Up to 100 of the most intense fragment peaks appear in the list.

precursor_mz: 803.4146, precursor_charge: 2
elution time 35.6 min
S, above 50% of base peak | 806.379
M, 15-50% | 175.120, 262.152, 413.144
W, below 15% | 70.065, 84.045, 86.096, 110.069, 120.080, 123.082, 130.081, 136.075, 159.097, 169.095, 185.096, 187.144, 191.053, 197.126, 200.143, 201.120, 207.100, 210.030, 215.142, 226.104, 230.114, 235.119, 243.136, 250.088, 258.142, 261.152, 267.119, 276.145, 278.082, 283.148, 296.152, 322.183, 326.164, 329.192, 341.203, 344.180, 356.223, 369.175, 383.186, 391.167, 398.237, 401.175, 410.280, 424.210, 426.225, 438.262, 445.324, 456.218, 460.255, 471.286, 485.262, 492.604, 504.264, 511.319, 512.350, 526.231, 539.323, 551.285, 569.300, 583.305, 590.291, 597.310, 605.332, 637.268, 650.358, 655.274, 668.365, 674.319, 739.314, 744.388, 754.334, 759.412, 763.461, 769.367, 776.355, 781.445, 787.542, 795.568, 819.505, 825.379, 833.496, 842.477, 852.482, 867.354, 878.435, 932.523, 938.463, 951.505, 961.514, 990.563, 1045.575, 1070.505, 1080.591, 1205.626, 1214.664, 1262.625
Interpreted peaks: 175.120 is y1; 262.152 is y2; 413.144 is y3; 526.231 is y4; 655.274 is y5; 754.334 is y6; 825.379 is y7; 938.463 is y8; 1205.626 is y11; 1262.625 is y12; 243.136 is b2; 344.180 is b3; 569.300 is b6; 668.365 is b7; 781.445 is b8; 852.482 is b9; 1080.591 is b11; 637.268 is y5-H2O; 383.186 is b4-H2O; 551.285 is b6-H2O; 650.358 is b7-H2O; 215.142 is a2; 70.065 is Imm-P; 84.045 is Imm-E-H2O; 86.096 is Imm-L/I
First choice: ELTGPAVLAVELC[Trioxidation]SR, 90%
Modified residues: trioxidation on C13
Chemical formula: C67H116N18O25S
Monoisotopic mass: 1604.8080 Da
Taxon: Homo sapiens
Observed mass: 1604.815 Da
Order not fixed by the main ion series: E1-L2, P5-A6

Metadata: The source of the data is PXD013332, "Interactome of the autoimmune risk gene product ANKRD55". Taxonomy: Homo sapiens. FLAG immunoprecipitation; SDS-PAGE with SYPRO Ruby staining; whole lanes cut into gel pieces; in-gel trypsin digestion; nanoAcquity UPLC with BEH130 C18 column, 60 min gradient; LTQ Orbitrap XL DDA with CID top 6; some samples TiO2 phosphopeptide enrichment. Conditions of this sample: strain: HEK293; material: cells; genotype: overexpression of FLAG-ANKRD55 isoform 001; extract: total protein extract, FLAG immunoprecipitate; method: nanoLC-MS/MS, LTQ Orbitrap XL, DDA CID. Enzymatic digestion was performed using trypsin. Fragmentation by CID.